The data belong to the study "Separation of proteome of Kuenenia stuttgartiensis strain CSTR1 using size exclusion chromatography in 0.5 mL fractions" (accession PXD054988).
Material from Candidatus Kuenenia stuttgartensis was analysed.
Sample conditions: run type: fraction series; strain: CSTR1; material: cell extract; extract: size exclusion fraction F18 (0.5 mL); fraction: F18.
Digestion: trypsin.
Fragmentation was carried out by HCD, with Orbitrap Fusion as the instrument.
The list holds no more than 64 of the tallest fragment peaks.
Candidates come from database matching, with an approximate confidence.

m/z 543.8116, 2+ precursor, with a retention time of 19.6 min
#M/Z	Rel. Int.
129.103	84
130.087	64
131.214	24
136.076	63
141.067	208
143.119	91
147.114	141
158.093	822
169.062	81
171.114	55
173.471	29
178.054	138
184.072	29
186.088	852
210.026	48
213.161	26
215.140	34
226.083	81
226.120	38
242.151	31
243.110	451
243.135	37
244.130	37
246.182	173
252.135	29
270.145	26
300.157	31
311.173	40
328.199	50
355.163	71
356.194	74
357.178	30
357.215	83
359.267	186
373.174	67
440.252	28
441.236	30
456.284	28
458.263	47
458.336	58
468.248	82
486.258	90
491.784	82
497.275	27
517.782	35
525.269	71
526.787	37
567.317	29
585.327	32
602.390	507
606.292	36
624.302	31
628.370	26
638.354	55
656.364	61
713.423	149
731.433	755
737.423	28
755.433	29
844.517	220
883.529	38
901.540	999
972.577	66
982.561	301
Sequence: NAGLEGSVIVK (firm, 99%)
Theoretical neutral mass: 1085.6081 Da | Error: +0.5 ppm | Intensity explained: 77% | Bond coverage: 9 of 10
Peak annotations: 901.540 y9, 186.088 b2, 158.093 a2, 731.433 y7, 602.390 y6, 243.110 b3, 844.517 y8, 359.267 y3, 246.182 y2, 713.423 y7-H2O, 147.114 y1, 143.119 internal-GL-CO, 129.103 y1-H2O, 357.215 y7-H2O^2, 226.083 b3-NH3, 169.062 b2-NH3, 356.194 b4, 373.174 internal-EGSV, 972.577 y10, 130.087 y1-NH3, 458.336 y4, 171.114 internal-GL, 328.199 a4, 883.529 y9-H2O, 226.120 internal-GSV-H2O, 244.130 internal-GSV, 243.135 internal-LE, 215.140 internal-LE-CO, 300.157 internal-GLE, 242.151 internal-AGL, 357.178 internal-GLEG, 213.161 internal-VI